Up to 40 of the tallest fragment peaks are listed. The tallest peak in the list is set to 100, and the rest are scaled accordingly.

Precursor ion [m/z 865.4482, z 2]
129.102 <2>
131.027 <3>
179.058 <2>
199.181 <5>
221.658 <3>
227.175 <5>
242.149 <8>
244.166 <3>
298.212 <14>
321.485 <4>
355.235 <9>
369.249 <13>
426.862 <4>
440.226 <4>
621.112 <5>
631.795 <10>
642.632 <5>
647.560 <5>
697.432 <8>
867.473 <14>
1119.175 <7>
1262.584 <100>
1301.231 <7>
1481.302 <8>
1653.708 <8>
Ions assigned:
y12	1262.584
b3	298.212
b4	369.249
y12²⁺	631.795
internal IAAV	355.235
internal AAV	242.149
b2	227.175
a2	199.181
Matches:
- IIAAVPNASDVAVC(+57.02)SSR	90%
Modifications: carbamidomethylation on C14
Chemical formula: C72H124N22O25S
Precursor mass error: -0.6 ppm
Protein: Small ribosomal subunit protein uS2 (RPS0, O42817)
Protein positions: 63-79
Taxon: Candida albicans
Residues whose order the peaks leave open: P6-R17

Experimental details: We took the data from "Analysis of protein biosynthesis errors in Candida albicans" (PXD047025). Sample from Candida albicans. The sample: strain: T0; genotype: wild type; material: cells; medium: YPD; time: exponential phase (OD 1.0-1.5). The protein sample was treated with trypsin for digestion. Run on Q Exactive.